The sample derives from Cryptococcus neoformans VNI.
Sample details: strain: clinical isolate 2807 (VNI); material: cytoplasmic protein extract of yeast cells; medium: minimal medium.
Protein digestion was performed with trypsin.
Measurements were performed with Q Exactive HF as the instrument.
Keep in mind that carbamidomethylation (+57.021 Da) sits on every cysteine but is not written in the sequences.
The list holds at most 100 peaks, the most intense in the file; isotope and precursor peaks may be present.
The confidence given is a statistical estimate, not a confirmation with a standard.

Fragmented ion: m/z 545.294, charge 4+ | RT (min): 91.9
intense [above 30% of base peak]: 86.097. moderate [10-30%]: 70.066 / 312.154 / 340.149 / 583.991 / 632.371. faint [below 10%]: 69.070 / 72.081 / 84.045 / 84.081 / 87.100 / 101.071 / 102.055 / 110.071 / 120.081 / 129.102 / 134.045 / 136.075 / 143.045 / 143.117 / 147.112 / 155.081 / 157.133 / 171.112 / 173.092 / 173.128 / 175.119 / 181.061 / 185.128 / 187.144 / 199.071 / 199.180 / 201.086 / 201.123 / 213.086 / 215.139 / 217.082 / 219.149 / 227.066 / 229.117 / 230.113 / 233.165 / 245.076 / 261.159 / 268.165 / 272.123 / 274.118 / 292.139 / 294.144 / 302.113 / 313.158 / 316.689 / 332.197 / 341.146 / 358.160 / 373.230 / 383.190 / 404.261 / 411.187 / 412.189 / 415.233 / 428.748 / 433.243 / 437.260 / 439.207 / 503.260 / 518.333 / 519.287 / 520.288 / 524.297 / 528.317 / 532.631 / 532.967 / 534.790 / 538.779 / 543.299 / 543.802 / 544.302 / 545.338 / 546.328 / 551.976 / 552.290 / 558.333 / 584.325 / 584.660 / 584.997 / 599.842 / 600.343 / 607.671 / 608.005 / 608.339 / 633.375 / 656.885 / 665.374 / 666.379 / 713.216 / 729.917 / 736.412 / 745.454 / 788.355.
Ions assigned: 147.112 (y1 +K) | 404.261 (y3 +RT) | 519.287 (y4 +D) | 632.371 (y5 +I) | 316.689 (y5++) | 745.454 (y6 +I) | 373.230 (y6++) | 437.260 (y7++ +Q) | 543.299 (y9++ +PD) | 599.842 (y10++ +I) | 729.917 (y12++ +FI) | 532.631 (y13+++ +H) | 583.991 (y15+++ +PG) | 607.671 (y16+++ +A) | 245.076 (b2 +ED) | 358.160 (b3 +I) | 129.102 (y1-H2O) | 428.748 (y7-NH3++) | 534.790 (y9-NH3++) | 227.066 (b2-H2O) | 340.149 (b3-H2O) | 411.187 (b4-H2O) | 102.055 (a1) | 217.082 (a2) | 155.081 (int PG) | 157.133 (int IA-CO) | 185.128 (int IA) | 201.123 (int DI-CO) | 213.086 (int PD) | 229.117 (int DI) | 233.165 (int FI-CO) | 261.159 (int FI) | 292.139 (int PGH) | 341.146 (int PDQ) | 439.207 (int PGHF) | 552.290 (int PGHFI) | 665.374 (int PGHFII) | 70.066 (P immonium) | 84.045 (E-H2O immonium) | 84.081 (K-NH3 immonium) | 86.097 (L/I immonium) | 101.071 (Q immonium) | 110.071 (H immonium) | 120.081 (F immonium) | 87.100 (L/I immonium isotope) | 412.189 (b4-H2O isotope) | 520.288 (y4 isotope) | 532.967 (y13+++ isotope) | 543.802 (y9++ isotope) | 544.302 (y9++ 2nd isotope) | 584.325 (y15+++ isotope) | 584.660 (y15+++ 2nd isotope) | 584.997 (y15+++ 3rd isotope) | 600.343 (y10++ isotope) | 608.005 (y16+++ isotope) | 608.339 (y16+++ 2nd isotope) | 633.375 (y5 isotope) | 666.379 (int PGHFII isotope)
Possible sequences:
1. EDIAPGHFIIPDQIIDRTK - 99%
Formula: C98H156N26O30
Calculated monoisotopic mass: 2177.1481 Da
Explained intensity: 75%
Cleavages seen: 13 of 18
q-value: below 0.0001
Protein match: S-methyl-5'-thioadenosine phosphorylase (CNAG_00165, J9VDD8)
Protein positions: 126-144
Taxon: Cryptococcus neoformans
Order not fixed by the main ion series: E1-D2, P5-G6, F8-I9, P11-D12, R17-T18